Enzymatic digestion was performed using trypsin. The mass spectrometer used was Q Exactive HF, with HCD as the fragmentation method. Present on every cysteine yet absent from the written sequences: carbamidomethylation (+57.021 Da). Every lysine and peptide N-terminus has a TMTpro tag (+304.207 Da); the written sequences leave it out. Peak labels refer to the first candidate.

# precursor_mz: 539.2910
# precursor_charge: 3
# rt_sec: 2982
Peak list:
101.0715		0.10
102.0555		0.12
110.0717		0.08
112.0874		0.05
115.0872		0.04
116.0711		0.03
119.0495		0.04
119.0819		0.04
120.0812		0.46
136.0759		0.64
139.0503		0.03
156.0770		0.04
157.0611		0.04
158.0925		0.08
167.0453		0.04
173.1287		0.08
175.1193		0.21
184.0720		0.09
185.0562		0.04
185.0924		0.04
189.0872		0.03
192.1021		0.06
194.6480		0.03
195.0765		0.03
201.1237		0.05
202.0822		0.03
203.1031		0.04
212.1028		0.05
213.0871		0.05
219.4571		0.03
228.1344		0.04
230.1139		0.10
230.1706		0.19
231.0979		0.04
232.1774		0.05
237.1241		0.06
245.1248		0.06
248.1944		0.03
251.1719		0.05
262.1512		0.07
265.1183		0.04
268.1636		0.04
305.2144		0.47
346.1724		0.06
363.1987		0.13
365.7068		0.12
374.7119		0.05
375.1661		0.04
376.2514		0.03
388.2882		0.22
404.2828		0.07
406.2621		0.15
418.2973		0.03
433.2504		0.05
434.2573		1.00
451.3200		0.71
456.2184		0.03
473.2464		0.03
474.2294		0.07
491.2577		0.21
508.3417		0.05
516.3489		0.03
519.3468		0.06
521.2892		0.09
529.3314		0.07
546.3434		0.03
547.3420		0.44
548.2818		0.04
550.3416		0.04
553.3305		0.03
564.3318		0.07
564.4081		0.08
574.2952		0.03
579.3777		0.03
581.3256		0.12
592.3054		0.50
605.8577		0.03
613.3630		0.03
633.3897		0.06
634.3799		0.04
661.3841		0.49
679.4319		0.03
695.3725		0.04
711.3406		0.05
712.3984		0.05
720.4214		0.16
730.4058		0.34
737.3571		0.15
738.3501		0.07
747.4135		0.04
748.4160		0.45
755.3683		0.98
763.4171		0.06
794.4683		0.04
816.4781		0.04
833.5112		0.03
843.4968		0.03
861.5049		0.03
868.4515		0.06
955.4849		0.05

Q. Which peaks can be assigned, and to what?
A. 175.1193 (y1 +R) | 262.1512 (y2 +S) | 363.1987 (y3 +T) | 491.2577 (y4 +Q) | 592.3054 (y5 +T) | 755.3683 (y6 +Y) | 868.4515 (y7 +I) | 955.4849 (y8 +S) | 434.2573 (b1 +E) | 547.3420 (b2 +L) | 661.3841 (b3 +N) | 748.4160 (b4 +S) | 861.5049 (b5 +I) | 158.0925 (y1-NH3) | 245.1248 (y2-NH3) | 346.1724 (y3-NH3) | 473.2464 (y4-H2O) | 474.2294 (y4-NH3) | 237.1241 (y4-H2O++) | 574.2952 (y5-H2O) | 737.3571 (y6-H2O) | 529.3314 (b2-H2O) | 730.4058 (b4-H2O) | 843.4968 (b5-H2O) | 406.2621 (a1) | 519.3468 (a2) | 633.3897 (a3) | 720.4214 (a4) | 833.5112 (a5) | 173.1287 (internal SI-CO) | 184.0720 (internal NS-H2O) | 189.0872 (internal TS) | 201.1237 (internal SI) | 202.0822 (internal NS) | 212.1028 (internal TQ-H2O) | 228.1344 (internal LN) | 230.1139 (internal TQ) | 265.1183 (internal YT) | 101.0715 (Q immonium) | 102.0555 (E immonium) | 112.0874 (R-NH3 immonium) | 136.0759 (Y immonium) | 305.2144 (whole tag)

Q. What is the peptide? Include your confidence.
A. ELNSIYTQTSR (99%)

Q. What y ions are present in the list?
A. y1, y2, y3, y4, y5, y6, y7 and y8.